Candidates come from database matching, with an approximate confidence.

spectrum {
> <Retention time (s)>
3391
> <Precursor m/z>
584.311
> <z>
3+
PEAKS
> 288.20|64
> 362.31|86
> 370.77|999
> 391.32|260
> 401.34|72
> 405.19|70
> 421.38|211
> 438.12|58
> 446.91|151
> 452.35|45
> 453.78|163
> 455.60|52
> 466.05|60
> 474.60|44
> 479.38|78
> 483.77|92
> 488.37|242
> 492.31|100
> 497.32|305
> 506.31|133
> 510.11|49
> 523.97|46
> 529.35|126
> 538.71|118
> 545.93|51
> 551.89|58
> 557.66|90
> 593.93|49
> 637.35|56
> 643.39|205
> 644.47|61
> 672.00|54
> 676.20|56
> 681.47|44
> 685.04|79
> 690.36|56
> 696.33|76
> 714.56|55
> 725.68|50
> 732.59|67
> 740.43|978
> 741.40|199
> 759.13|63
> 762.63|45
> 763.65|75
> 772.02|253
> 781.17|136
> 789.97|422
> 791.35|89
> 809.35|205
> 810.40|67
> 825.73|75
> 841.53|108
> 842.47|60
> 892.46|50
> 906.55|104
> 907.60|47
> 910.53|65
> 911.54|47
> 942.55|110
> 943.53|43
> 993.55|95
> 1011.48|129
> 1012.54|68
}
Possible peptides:
1. TAEAHWITTPNQLLR	0.99
Calculated mass: 1749.9162 Da
Intensity explained: 63%
Backbone bonds with an ion: 9 of 14
Measured neutral mass: 1749.911 Da
What each peak is: 288.20 is y2 +LR, 401.34 is y3 +L, 529.35 is y4 +Q, 643.39 is y5 +N, 740.43 is y6 +P, 370.77 is y6++, 841.53 is y7 +T, 421.38 is y7++, 942.55 is y8 +T, 789.97 is y13++, 696.33 is b6, 809.35 is b7 +I, 405.19 is b7++, 910.53 is b8 +T, 1011.48 is b9 +T, 506.31 is b9++, 492.31 is b5-H2O, 791.35 is b7-H2O, 892.46 is b8-H2O, 446.91 is b8-H2O++, 497.32 is b9-H2O++, 644.47 is y5 isotope, 741.40 is y6 isotope, 810.40 is b7 isotope, 842.47 is y7 isotope, 911.54 is b8 isotope, 943.53 is y8 isotope, 1012.54 is b9 isotope

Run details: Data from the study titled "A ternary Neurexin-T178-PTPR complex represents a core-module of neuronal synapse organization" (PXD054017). The study's record names Mus musculus and Rattus norvegicus. The sample: material: brain membrane fraction; treatment: affinity purification with anti-GBRA1; method: Orbitrap Elite, CID top10. Proteolysis was carried out with trypsin. Acquired with CID fragmentation. The fragment scans are low resolution (about ±0.5 m/z).